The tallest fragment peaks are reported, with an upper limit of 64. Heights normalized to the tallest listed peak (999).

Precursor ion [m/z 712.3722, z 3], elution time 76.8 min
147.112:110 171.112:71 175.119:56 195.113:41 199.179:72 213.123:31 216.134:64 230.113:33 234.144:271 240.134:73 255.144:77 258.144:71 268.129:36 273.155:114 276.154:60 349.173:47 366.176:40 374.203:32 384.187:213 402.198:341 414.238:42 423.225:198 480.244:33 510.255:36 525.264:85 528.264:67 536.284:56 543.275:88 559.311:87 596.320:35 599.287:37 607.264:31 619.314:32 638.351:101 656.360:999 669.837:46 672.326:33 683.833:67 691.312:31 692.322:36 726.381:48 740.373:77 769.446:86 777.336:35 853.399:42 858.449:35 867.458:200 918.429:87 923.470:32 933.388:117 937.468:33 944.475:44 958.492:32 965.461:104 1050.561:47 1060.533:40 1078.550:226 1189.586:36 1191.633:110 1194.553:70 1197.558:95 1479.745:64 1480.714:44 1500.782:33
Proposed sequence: GSKEPSTKEPSTHIPPLDSK (confidence 0.90)
PTMs: none
Precursor error: +1.9 ppm
Explained intensity: 66%
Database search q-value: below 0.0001
Order not fixed by the main ion series: G1-K3, P5-E9, P10-H13, P16-L17
What each peak is: y(1) 147.112, int PP 195.113, y(2)-18 216.134, y(2) 234.144, int KE-18 240.134, b(3)-18 255.144, int KE 258.144, b(3) 273.155, y(3) 349.173, a(4) 374.203, b(4)-18 384.187, b(4) 402.198, int PPLD 423.225, int PPLDS 510.255, int PSTHI 536.284, int PSTKE 543.275, y(5) 559.311, y(11)^2 596.320, y(6)-18 638.351, y(6) 656.360, b(13)^2 683.833, b(14)^2 740.373, y(7) 769.446, y(16)-18^2 858.449, y(16)^2 867.458, y(17)-17^2 923.470, b(9) 944.475, y(11) 1191.633, b(14) 1479.745

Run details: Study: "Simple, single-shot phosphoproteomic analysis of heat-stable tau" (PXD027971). The study's record names Macaca mulatta and Rattus norvegicus. The digest was prepared with trypsin. Recorded on Q Exactive.